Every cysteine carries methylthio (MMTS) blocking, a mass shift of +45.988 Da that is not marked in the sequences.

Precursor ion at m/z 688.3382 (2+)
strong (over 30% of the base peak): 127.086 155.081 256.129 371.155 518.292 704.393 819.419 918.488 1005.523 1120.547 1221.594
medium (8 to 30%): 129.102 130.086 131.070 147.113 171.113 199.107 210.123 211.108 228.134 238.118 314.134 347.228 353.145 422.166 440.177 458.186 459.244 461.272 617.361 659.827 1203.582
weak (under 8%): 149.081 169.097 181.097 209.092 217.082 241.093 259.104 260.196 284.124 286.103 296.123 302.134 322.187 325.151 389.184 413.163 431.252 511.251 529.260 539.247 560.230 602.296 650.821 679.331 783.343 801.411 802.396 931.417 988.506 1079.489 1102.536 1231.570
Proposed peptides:
- GPTDSVDSVGNSIK	almost certain
Mods: none
Formula: C56H94N16O24
Theoretical neutral mass: 1374.6627 Da
Precursor mass error: -0.6 ppm
Matched intensity: 87%
Cleavages seen: 13 of 13
Protein: Rhodanese domain-containing protein (AXG93_4295s1340, A0A176WAV0)
Position in protein: 343-356
Measured neutral mass: 1374.662 Da
Labelled peaks: 127.086 is a2; 129.102 is y1-18; 130.086 is y1-17; 147.113 is y1; 155.081 is b2; 171.113 is int PT-28; 181.097 is int PT-18; 199.107 is int PT; 217.082 is int TD; 228.134 is a3; 238.118 is b3-18; 241.093 is int GNS-18; 256.129 is b3; 259.104 is int GNS; 260.196 is y2; 284.124 is int DSV-18; 296.123 is int PTD-18; 302.134 is int DSV; 314.134 is int PTD; 347.228 is y3; 353.145 is b4-18; 371.155 is b4; 440.177 is b5-18; 458.186 is b5; 461.272 is y4; 518.292 is y5; 539.247 is b6-18; 602.296 is y12-18^2; 617.361 is y6; 650.821 is y13-18^2; 659.827 is y13^2; 679.331 is prec-18^2; 704.393 is y7; 801.411 is y8-18; 802.396 is y8-17; 819.419 is y8; 918.488 is y9; 1005.523 is y10; 1102.536 is y11-18; 1120.547 is y11; 1203.582 is y12-18; 1221.594 is y12

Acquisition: The sample comes from Marchantia polymorpha. Proteins were proteolysed with trypsin. Setup: Orbitrap Exploris 480, HCD.